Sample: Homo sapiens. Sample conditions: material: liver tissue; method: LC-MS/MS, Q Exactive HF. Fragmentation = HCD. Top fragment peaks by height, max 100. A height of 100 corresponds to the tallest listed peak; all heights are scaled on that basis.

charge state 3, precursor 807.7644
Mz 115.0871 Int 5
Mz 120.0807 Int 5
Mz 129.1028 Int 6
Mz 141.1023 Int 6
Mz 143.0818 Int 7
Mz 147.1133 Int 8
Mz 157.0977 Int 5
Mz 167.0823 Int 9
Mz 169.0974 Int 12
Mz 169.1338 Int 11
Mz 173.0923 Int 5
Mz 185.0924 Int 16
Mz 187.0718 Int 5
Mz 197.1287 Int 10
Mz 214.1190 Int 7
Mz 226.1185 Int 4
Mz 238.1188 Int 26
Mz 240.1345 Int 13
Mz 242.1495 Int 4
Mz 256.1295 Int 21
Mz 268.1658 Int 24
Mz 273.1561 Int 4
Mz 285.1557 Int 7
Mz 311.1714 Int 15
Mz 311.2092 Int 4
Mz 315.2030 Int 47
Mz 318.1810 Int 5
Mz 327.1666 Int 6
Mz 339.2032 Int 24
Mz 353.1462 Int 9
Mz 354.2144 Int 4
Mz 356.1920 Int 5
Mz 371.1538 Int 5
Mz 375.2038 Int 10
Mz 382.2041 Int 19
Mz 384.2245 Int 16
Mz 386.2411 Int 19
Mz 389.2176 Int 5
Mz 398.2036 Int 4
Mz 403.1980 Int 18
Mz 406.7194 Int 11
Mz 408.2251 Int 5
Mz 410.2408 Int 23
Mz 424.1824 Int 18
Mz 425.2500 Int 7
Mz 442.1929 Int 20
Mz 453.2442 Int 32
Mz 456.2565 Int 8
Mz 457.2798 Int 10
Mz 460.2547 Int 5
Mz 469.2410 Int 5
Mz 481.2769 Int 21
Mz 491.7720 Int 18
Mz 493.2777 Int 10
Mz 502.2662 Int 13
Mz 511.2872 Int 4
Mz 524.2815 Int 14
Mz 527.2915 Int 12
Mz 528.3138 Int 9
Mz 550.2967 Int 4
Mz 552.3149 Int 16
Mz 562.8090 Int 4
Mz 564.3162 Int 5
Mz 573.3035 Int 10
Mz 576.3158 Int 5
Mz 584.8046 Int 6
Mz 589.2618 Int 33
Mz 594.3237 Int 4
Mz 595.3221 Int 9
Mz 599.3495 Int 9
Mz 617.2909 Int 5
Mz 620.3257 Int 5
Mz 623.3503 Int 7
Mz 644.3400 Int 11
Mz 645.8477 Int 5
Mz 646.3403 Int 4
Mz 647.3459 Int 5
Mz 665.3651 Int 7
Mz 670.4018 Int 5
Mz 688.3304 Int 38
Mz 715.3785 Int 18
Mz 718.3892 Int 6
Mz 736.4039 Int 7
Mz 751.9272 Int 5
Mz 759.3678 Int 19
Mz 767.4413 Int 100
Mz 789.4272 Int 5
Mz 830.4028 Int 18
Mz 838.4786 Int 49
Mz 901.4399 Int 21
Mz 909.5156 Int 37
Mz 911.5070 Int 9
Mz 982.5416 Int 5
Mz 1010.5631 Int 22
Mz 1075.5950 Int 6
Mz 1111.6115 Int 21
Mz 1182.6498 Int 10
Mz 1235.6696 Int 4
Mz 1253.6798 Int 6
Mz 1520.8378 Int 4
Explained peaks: 147.1133 [y1 +K]; 315.2030 [y3 +PA]; 386.2411 [y4 +A]; 457.2798 [y5 +A]; 528.3138 [y6 +A]; 599.3495 [y7 +A]; 767.4413 [y9 +PA]; 384.2245 [y9++]; 838.4786 [y10 +A]; 909.5156 [y11 +A]; 1010.5631 [y12 +T]; 1111.6115 [y13 +T]; 1182.6498 [y14 +A]; 1253.6798 [y15 +A]; 1520.8378 [y18 +PVA]; 187.0718 [b2 +AD]; 371.1538 [b4 +PS]; 442.1929 [b5 +A]; 589.2618 [b6 +F]; 688.3304 [b7 +V]; 759.3678 [b8 +A]; 830.4028 [b9 +A]; 901.4399 [b10 +A]; 129.1028 [y1-H2O]; 511.2872 [y6-NH3]; 1235.6696 [y15-H2O]; 751.9272 [y18-H2O++]; 353.1462 [b4-H2O]; 424.1824 [b5-H2O]; 256.1295 [a3]; 115.0871 [AA-CO internal]; 141.1023 [AP-CO internal]; 143.0818 [AA internal]; 157.0977 [PS-CO internal]; 167.0823 [PS-H2O internal]; 169.0974 [AP internal]; 169.1338 [PV-CO internal]; 173.0923 [AT internal]; 185.0924 [PS internal]; 197.1287 [PV internal]; 214.1190 [AAA internal]; 240.1345 [AAP internal]; 242.1495 [VAA internal]; 268.1658 [APV internal]; 285.1557 [AAAA internal]; 311.1714 [AAAP internal]; 318.1810 [AFV internal]; 339.2032 [AAPV internal]; 389.2176 [AFVA internal]; 403.1980 [PSAF internal]; 410.2408 [PVAAA internal]; 453.2442 [PAAAAA internal]; 502.2662 [PSAFV internal]; 573.3035 [PSAFVA internal]; 120.0807 [immonium F]
Peptide candidates:
1) ADPSAFVAAAPVAAATTAAPAAAAAPAK, secure, 99%
Mods: none; Chemical formula: C108H173N29O34; Monoisotopic mass: 2420.2700 Da; Intensity explained: 71%; Protein match: Large ribosomal subunit protein uL10 (RPLP0, P05388); Taxon: Homo sapiens; Measured neutral mass: 2420.271 Da; Stretches of unproven order: A1-D2, P3-S4, P11-A13, P20-A21, P26-A27